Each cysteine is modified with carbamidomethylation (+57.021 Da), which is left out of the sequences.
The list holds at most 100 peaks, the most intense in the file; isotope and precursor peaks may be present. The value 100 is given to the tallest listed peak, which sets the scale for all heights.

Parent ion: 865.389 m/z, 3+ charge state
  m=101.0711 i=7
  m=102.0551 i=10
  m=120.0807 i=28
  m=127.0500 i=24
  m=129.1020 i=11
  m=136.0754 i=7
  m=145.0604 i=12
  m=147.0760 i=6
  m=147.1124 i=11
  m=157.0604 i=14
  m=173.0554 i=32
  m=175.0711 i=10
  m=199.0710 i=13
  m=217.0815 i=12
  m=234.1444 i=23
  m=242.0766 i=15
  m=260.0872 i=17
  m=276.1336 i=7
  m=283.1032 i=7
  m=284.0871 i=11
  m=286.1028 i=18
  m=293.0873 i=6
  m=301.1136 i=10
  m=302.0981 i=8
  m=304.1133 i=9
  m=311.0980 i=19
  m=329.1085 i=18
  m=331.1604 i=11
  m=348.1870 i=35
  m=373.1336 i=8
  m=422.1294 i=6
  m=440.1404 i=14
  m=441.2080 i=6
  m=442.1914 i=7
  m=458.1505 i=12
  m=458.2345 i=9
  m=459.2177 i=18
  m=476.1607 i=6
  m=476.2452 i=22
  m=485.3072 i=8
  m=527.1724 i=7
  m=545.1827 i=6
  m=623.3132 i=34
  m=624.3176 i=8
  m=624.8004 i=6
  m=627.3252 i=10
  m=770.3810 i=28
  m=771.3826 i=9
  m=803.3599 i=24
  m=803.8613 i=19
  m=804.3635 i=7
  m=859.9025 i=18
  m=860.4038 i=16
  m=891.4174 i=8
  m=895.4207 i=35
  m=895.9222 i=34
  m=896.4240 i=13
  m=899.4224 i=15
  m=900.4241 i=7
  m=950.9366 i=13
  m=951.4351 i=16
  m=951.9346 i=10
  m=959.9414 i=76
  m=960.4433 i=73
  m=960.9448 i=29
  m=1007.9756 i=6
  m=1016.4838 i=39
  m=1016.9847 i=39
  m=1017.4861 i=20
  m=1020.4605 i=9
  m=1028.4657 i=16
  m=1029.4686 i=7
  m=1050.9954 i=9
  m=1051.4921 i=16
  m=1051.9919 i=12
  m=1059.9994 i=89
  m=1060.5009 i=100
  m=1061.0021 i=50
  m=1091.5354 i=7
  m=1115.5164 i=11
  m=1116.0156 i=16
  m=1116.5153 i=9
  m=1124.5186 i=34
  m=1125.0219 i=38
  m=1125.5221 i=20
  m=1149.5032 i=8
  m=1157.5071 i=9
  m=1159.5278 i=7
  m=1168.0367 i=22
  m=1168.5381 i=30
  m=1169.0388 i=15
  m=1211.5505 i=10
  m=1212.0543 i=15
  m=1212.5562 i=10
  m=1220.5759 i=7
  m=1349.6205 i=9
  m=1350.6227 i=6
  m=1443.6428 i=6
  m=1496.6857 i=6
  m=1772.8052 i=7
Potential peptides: {"GN[Deamidated]SSESIEAIREYEEEFFQNSK": 0.95}
Calculated monoisotopic mass: 2593.1456 Da
Matched intensity: 88%
Bond coverage: 18 of 21
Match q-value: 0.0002
Taxon: Homo sapiens
Ion assignments: immonium Q 101.0711, immonium E 102.0551, immonium F 120.0807, y1-H2O 129.1020, immonium Y 136.0754, a2 145.0604, internal SS-CO 147.0760, y1 147.1124, internal SS-H2O 157.0604, b2 173.0554, internal SS 175.0711, internal SE-H2O 199.0710, internal SE 217.0815, y2 234.1444, b3-H2O 242.0766, b3 260.0872, internal FQ 276.1336, internal SSE-H2O 286.1028, internal SSE 304.1133, b4-H2O 329.1085, y3-NH3 331.1604, y3 348.1870, y7-H2O(2+) 441.2080, b5-H2O 458.1505, y4-H2O 458.2345, y4-NH3 459.2177, b5 476.1607, y4 476.2452, b6-H2O 545.1827, y5 623.3132, y5 iso1 624.3176, y6 770.3810, y6 iso1 771.3826, y12(2+) 803.3599, y12(2+) iso1 803.8613, y12(2+) iso2 804.3635, y13(2+) 859.9025, y13(2+) iso1 860.4038, y14(2+) 895.4207, y14(2+) iso1 895.9222, y14(2+) iso2 896.4240, y7 899.4224, y7 iso1 900.4241, y15-H2O(2+) 950.9366, y15-H2O(2+) iso1 951.4351, y15-H2O(2+) iso2 951.9346, y15(2+) 959.9414, y15(2+) iso1 960.4433, y15(2+) iso2 960.9448, y16-NH3(2+) 1007.9756, y16(2+) 1016.4838, y16(2+) iso1 1016.9847, y16(2+) iso2 1017.4861, y8 1028.4657, y8 iso1 1029.4686, y17-H2O(2+) 1050.9954, y17-NH3(2+) 1051.4921, y17-NH3(2+) iso1 1051.9919, y17(2+) 1059.9994, y17(2+) iso1 1060.5009, y17(2+) iso2 1061.0021, y18-H2O(2+) 1115.5164, y18-NH3(2+) 1116.0156, y18-NH3(2+) iso1 1116.5153, y18(2+) 1124.5186, y18(2+) iso1 1125.0219, y18(2+) iso2 1125.5221, y9 1157.5071, y19-NH3(2+) 1159.5278, y19(2+) 1168.0367, y19(2+) iso1 1168.5381, y19(2+) iso2 1169.0388, y20(2+) 1211.5505, y20(2+) iso1 1212.0543, y20(2+) iso2 1212.5562, y14-NH3 1772.8052

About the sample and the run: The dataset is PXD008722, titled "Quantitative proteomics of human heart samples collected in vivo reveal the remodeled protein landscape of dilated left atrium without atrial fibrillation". This one is from Homo sapiens. Proteolysis: trypsin. Fragmentation: HCD; instrument: Q Exactive.